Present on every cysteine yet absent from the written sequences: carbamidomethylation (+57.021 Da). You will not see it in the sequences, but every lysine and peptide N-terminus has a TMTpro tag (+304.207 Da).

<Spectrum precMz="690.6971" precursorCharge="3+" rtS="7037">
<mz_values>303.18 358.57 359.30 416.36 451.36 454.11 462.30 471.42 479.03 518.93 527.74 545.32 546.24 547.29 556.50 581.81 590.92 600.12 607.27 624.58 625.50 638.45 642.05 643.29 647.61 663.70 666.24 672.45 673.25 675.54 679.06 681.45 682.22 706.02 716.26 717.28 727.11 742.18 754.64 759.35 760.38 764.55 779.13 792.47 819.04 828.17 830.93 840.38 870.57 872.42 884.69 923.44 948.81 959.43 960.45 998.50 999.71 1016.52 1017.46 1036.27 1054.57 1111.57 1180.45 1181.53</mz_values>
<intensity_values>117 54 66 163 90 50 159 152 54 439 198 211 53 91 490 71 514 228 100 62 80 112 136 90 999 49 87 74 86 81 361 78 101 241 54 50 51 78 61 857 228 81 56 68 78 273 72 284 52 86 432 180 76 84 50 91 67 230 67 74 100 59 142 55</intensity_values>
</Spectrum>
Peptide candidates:
* S(ph)PTGLTLGSLVDEIQR - leaning, 65%
* SPT(ph)GLTLGSLVDEIQR - doubtful, 30%
From protein: Peroxisomal bifunctional enzyme (Ehhadh, Q9DBM2)
Location: 68-83
Taxon: Mus musculus
Precursor neutral mass: 2069.069 Da
Peaks accounted for, taking the likeliest candidate:
303.18 y2
416.36 y3
545.32 y4
759.35 y6
872.42 y7
959.43 y8
1016.52 y9
672.45 y12^2
840.38 b5
1054.57 b7
1111.57 b8
556.50 b8^2
600.12 b9^2
706.02 b11^2
828.17 b13^2
884.69 b14^2
998.50 y9-H2O
923.44 b6-H2O
547.29 b8-H2O^2
590.92 b9-H2O^2
647.61 b10-H2O^2
779.13 b13-H3PO4^2
819.04 b13-H2O^2
546.24 y4+i
760.38 y6+i
960.45 y8+i
1017.46 y9+i

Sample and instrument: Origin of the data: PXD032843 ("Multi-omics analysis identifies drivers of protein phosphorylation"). Organism of origin: Mus musculus. Conditions of this sample: strain: Collaborative Cross strains (mixed in multiplex); material: kidney; treatment: fasted 6 hours; extract: Fe-NTA phosphopeptide enrichment; multiplexed samples: male and female mice of 58 Collaborative Cross strains plus pooled reference. Enzyme used for proteolysis: trypsin. Tandem mass spectra were obtained by CID. Fragments were measured at unit resolution, so match them within 0.5 m/z.